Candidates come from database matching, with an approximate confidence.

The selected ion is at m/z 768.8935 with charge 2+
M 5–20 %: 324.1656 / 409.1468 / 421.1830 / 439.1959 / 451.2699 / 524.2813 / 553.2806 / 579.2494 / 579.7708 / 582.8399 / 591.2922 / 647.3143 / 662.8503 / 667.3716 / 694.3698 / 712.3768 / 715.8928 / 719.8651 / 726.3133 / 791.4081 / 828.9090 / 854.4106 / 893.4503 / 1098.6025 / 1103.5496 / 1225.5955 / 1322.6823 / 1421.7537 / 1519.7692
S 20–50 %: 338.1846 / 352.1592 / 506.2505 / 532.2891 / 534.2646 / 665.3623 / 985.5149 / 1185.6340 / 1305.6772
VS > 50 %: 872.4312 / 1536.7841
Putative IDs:
* N[Deamidated]VHSILPQDHTFK	0.98
Calculated monoisotopic mass: 1535.7732 Da
Matched intensity: 72%
Bond coverage: 8 of 12
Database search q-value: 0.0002
From protein: MAM domain-containing protein 2 (MAMDC2, Q7Z304)
Measured neutral mass: 1535.772 Da
Order taken from the database: P7-Q8, H10-K13
Labelled peaks:
- 324.1656: a3
- 338.1846: int(HSI)
- 352.1592: b3
- 421.1830: b4-H2O
- 439.1959: b4
- 451.2699: int(HSIL)
- 532.2891: y4
- 534.2646: b5-H2O
- 579.2494: int(PQDHT)
- 647.3143: y5
- 665.3623: b6
- 854.4106: y7-H2O
- 872.4312: y7
- 985.5149: y8
- 1098.6025: y9
- 1185.6340: y10
- 1225.5955: b11-H2O
- 1305.6772: y11-NH3
- 1322.6823: y11
- 1421.7537: y12
- 1536.7841: parent

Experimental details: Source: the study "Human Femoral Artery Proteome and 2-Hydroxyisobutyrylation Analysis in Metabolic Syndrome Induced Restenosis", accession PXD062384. The material is from Homo sapiens. Proteins were proteolysed with trypsin. Mass spectrometer: timsTOF Pro. Note that fragments of known charge are reported as if singly charged.